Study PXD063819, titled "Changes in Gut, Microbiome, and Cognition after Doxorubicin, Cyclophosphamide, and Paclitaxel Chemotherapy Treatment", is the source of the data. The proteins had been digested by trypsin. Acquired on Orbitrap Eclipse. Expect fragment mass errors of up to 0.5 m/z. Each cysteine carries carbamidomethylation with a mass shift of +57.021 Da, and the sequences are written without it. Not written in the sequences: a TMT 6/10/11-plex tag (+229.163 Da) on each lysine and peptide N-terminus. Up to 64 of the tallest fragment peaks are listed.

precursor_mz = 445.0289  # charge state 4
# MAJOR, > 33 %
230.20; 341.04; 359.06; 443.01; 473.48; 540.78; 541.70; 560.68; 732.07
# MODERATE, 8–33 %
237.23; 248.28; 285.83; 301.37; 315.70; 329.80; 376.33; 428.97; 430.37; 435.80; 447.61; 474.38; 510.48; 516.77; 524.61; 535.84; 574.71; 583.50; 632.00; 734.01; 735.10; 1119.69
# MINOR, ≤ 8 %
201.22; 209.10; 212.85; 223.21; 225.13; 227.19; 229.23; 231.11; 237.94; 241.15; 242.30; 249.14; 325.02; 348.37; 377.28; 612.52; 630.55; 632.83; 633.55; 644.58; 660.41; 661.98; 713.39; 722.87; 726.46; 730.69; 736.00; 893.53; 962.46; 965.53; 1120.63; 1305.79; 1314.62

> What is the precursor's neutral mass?
1776.086 Da, from (m/z − 1.00728) × 4.

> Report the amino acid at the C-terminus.
Lysine (K).

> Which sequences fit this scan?
1) AKPEYTRPK (0.99)

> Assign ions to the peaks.
237.23: y2++; 301.37: b1; 315.70: y3++; 329.80: b2++; 376.33: y1; 377.28: y1 13C; 435.80: b7+++; 443.01: b4++; 447.61: y5++; 473.48: y2; 474.38: y2 13C; 524.61: b5++; 560.68: y7++; 574.71: b6++; 612.52: y3-NH3; 630.55: a2; 893.53: y5; 1119.69: y7; 1120.63: y7 13C

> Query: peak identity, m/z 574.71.
The peak at m/z 574.71 is b6++: the first 6 residues (AKPEYT), charge 2+.

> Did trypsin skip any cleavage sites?
None were missed.

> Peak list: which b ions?
b1, b2, b4, b5, b6 and b7.

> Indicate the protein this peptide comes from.
Calcium-activated chloride channel regulator 1 (Clca1, Q9D7Z6), residues 87 to 95.